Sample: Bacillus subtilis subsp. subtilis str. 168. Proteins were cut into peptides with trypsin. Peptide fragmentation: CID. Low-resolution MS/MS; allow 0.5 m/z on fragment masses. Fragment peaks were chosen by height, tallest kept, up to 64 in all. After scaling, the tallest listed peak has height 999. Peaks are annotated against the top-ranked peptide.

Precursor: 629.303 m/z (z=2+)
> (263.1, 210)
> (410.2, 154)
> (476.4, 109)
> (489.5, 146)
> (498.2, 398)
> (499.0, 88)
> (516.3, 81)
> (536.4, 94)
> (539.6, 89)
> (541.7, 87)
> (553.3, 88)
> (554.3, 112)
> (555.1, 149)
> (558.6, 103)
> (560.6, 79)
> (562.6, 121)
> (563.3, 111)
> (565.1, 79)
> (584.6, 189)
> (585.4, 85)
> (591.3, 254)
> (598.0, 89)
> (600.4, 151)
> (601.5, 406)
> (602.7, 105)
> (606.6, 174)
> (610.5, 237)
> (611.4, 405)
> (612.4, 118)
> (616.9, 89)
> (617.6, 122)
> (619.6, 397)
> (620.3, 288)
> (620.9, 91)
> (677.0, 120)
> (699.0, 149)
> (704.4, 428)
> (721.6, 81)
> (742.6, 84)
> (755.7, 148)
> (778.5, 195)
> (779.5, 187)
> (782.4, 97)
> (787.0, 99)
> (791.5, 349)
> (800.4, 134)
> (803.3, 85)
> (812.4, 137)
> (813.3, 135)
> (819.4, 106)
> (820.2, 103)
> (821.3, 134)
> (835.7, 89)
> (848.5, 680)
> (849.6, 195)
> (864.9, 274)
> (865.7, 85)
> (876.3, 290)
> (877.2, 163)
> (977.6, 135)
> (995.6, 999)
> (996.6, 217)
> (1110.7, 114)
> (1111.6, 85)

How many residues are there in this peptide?
The peptide is 11 residues long.

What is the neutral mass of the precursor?
1256.591 Da; that is (m/z − 1.00728) times 2.

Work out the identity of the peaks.
263.1 = b2, 410.2 = b3, 476.4 = y4, 498.2 = y9(2+), 554.3 = b5, 591.3 = y5, 704.4 = y6, 782.4 = b7, 791.5 = y7, 848.5 = y8, 849.6 = y8 iso1, 995.6 = y9, 996.6 = y9 iso1, 1110.7 = y10

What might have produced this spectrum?
- FDFGSLDTLDK: 99%

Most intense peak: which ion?
That's y9 at m/z 995.6, in other words the last 9 residues (FGSLDTLDK), charge 1+.

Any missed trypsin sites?
Missed sites: 0.

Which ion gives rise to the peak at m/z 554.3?
Identity of m/z 554.3: b5 - the first 5 residues (FDFGS), charge 1+.

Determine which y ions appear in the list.
y4, y5, y6, y7, y8, y9 and y10.